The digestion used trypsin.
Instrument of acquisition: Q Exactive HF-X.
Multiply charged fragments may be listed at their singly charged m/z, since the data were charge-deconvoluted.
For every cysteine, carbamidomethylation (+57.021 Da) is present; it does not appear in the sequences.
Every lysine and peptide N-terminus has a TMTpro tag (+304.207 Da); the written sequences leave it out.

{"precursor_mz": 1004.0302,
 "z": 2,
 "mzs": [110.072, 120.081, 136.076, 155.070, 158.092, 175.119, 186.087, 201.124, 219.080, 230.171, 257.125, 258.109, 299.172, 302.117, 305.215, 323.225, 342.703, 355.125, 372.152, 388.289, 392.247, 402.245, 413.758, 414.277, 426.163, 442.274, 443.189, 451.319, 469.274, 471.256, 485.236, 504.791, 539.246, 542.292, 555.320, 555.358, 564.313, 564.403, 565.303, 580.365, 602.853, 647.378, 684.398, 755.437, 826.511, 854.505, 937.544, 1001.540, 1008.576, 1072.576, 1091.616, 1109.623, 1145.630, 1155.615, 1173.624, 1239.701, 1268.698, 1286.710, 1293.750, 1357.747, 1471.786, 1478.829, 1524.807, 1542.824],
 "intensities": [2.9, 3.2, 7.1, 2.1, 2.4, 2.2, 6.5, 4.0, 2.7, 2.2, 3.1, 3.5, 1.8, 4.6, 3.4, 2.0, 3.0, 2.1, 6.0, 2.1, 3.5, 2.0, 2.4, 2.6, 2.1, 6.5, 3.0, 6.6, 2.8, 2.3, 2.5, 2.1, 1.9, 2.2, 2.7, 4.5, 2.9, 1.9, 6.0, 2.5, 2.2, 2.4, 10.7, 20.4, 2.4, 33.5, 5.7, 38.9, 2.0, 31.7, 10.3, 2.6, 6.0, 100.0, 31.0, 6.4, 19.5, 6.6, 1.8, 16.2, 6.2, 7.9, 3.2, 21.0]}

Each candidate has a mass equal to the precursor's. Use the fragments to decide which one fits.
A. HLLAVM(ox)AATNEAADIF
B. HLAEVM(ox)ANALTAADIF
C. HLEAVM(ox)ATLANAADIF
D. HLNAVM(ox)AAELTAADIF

Candidate C.

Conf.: 99%
Peaks accounted for: 1155.615 b8-18 | 1001.540 b6 | 854.505 b5 | 1072.576 b7 | 1173.624 b8 | 1542.824 b12 | 755.437 b4 | 1268.698 b9-18 | 1357.747 b10 | 684.398 b3 | 1478.829 b12-64 | 1286.710 b9 | 442.274 b1 | 186.087 AN internal | 1471.786 b11 | 1145.630 a8 | 372.152 NAAD internal | 937.544 b6-64 | 555.358 b2 | 258.109 AAD internal | 305.215 tag ion | 120.081 Imm-F | 1524.807 b12-18 | 257.125 ANA internal | 110.072 Imm-H | 219.080 M(ox)A internal | 1109.623 b8-64 | 414.277 a1 | 826.511 a5 | 158.092 AN-28 internal | 1008.576 b7-64 | 299.172 LAN internal | 1293.750 b10-64